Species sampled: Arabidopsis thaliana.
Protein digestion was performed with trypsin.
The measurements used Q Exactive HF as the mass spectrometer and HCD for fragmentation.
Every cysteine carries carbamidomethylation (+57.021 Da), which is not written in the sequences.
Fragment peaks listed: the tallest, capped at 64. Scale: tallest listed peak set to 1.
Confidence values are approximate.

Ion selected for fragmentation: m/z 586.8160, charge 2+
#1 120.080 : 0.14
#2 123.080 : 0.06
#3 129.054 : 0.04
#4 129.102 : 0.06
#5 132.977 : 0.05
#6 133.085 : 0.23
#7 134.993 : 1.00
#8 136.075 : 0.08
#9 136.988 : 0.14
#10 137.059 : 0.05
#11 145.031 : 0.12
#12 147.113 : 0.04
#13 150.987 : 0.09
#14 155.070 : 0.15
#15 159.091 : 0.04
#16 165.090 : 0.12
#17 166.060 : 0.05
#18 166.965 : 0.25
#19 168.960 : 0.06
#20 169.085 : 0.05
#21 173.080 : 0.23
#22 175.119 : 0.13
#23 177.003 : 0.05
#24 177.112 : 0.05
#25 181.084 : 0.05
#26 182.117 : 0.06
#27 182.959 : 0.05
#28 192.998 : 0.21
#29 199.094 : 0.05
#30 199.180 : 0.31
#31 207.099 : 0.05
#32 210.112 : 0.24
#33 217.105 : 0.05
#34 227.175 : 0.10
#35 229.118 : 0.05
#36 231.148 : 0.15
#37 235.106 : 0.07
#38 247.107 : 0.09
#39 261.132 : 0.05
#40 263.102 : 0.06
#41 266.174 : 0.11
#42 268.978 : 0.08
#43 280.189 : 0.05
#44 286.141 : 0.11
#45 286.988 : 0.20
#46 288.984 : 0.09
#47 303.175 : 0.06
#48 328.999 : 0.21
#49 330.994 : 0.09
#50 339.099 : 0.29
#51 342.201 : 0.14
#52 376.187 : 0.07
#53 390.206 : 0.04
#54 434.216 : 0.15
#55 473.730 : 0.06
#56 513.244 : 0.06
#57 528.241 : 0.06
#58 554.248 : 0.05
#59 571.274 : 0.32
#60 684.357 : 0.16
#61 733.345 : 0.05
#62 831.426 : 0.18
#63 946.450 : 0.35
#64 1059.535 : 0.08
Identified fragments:
* 175.119 = y1
* 303.175 = y2
* 434.216 = y3
* 571.274 = y4
* 286.141 = y4^2
* 684.357 = y5
* 831.426 = y6
* 946.450 = y7
* 473.730 = y7^2
* 1059.535 = y8
* 227.175 = b2
* 342.201 = b3
* 554.248 = y4-17
* 199.180 = a2
* 376.187 = int LDF
* 513.244 = int DFLH
* 120.080 = imm. F
Shortlist:
1. ILDFLHMQR (very strong, 99%)
Modifications: none | Chemical formula: C53H85N15O13S | Calculated monoisotopic mass: 1171.6172 Da | Mass error: +0.2 ppm | Explained intensity: 31% | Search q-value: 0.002 | Termini: one end was not made by the enzyme | Order taken from the database: none